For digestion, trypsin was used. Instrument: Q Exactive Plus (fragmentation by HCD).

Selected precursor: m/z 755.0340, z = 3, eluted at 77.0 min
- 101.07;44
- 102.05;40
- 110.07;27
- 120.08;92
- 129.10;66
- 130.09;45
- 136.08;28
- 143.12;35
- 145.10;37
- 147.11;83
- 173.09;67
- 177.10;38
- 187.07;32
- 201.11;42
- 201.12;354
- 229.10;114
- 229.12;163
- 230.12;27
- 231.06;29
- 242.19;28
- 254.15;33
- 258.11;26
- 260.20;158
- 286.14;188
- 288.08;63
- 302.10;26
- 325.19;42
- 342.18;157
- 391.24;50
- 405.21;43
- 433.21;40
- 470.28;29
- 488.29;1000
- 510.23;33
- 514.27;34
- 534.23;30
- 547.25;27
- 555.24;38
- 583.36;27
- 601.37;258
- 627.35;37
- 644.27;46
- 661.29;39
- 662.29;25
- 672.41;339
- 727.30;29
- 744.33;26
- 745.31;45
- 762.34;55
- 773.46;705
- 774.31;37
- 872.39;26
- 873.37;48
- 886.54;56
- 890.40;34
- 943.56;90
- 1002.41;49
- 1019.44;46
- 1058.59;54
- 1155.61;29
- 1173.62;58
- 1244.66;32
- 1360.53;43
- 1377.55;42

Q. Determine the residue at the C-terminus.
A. K (lysine).

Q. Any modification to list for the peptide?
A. No modification to report.

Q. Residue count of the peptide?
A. 21 residues.

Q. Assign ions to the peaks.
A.
147.11	y1
260.20	y2
391.24	y3
488.29	y4
601.37	y5
672.41	y6
773.46	y7
886.54	y8
943.56	y9
1058.59	y10
1173.62	y11
1244.66	y12
229.12	b2
286.14	b3
433.21	b4
547.25	b5
661.29	b6
762.34	b7
890.40	b8
1019.44	b9
1377.55	b13
129.10	y1-H2O
130.09	y1-NH3
242.19	y2-H2O
470.28	y4-H2O
1155.61	y11-H2O
644.27	b6-NH3
744.33	b7-H2O
745.31	b7-NH3
872.39	b8-H2O
873.37	b8-NH3
1002.41	b9-NH3
1360.53	b13-NH3
201.12	a2
405.21	a4
145.10	internal TA-CO
173.09	internal TA
187.07	internal AD
201.11	internal PM-CO
229.10	internal PM
230.12	internal TQ
231.06	internal DD
258.11	internal QE
288.08	internal DDG
302.10	internal ADD
342.18	internal LPM
101.07	Imm-Q
102.05	Imm-E
120.08	Imm-F

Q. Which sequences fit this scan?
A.
  DLGFNNTQEADDGLTALPMLK (confidence 99%)